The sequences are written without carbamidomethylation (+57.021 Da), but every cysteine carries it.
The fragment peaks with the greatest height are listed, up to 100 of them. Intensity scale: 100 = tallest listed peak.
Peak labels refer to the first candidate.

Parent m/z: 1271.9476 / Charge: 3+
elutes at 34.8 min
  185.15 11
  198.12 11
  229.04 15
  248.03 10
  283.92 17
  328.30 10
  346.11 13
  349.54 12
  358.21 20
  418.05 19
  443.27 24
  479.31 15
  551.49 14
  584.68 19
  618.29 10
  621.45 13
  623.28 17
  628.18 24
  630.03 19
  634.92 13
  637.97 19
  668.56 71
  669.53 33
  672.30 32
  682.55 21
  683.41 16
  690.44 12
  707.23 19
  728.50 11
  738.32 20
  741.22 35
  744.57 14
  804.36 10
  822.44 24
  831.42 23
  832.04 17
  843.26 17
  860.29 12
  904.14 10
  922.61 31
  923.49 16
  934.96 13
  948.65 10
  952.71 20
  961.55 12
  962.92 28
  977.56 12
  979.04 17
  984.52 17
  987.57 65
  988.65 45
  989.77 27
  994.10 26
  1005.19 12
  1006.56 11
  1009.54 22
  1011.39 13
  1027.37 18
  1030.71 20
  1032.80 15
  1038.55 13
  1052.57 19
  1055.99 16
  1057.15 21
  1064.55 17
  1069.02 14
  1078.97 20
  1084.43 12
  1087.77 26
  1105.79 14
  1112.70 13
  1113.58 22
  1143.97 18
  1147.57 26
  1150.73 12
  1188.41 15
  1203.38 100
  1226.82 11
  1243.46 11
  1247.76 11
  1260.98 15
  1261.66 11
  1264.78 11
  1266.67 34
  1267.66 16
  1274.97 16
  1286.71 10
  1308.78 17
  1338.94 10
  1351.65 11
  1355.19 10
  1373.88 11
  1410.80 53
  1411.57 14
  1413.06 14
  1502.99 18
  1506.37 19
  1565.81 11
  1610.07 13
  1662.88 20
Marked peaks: y6 668.56, y13 1410.80, y6 iso1 669.53, y4 443.27, y7 831.42, y10 1113.58, y16-H2O 1662.88, y22²⁺ 1112.70, y3 346.11, b2-H2O 198.12, b7 804.36, y27²⁺ 1355.19, b26²⁺ 1286.71
Interpretation: SQESSREVTTGSVNKAPSSNSGNVPAENPAYPQPAQK
Reliability: 90%
PTMs: none; Formula: C158H253N49O61; Error: +0.2 ppm; Share of listed intensity explained: 16%; Backbone bonds with an ion: 10 of 36; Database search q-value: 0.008; Order taken from the database: S1-E7, V8-T10, G11-K15, A16-V24, P25-A26, N28-A30, P32-Q33, A35-K37

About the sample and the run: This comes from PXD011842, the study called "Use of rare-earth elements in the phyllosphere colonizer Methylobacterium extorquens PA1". The specimen is from Methylorubrum extorquens PA1. Proteolytic enzyme: trypsin. Fragmentation was carried out by HCD, with Orbitrap Fusion as the instrument. Fragment tolerance: 0.5 m/z.